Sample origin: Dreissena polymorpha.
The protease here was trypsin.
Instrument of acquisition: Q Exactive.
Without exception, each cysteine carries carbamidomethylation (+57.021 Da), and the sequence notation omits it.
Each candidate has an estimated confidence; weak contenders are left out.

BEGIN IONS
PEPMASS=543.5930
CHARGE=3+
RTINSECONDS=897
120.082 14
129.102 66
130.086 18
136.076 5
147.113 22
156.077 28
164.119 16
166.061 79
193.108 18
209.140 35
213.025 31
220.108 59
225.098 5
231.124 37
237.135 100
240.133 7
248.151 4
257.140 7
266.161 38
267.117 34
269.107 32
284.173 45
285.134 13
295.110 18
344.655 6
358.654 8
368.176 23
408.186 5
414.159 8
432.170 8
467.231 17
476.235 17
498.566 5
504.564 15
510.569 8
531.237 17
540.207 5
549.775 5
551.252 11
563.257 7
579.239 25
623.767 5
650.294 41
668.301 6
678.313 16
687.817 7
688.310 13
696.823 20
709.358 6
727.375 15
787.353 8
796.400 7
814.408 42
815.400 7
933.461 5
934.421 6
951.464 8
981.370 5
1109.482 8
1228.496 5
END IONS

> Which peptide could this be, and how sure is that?
VHMYFHSGEEKHK
Confidence in the match: 99%

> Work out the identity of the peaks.
Imm-F	120.08
y1-H2O	129.10
y1-NH3	130.09
Imm-Y	136.08
y1	147.11
a2	209.14
int HS	225.10
b2	237.14
int FH-CO	257.14
y2-H2O	266.16
int MY-CO	267.12
int HM	269.11
y2	284.17
int FH	285.13
int MY	295.11
b3	368.18
b6++	408.19
int HMY	432.17
y8-H2O++	467.23
y8++	476.24
y12+++	510.57
b4	531.24
y9++	549.78
int HMYF	579.24
b5	678.31
y11-H2O++	687.82
y11-NH3++	688.31
y11++	696.82
y6-H2O	709.36
y6	727.38
y7-H2O	796.40
y7	814.41
y8-H2O	933.46
y8	951.46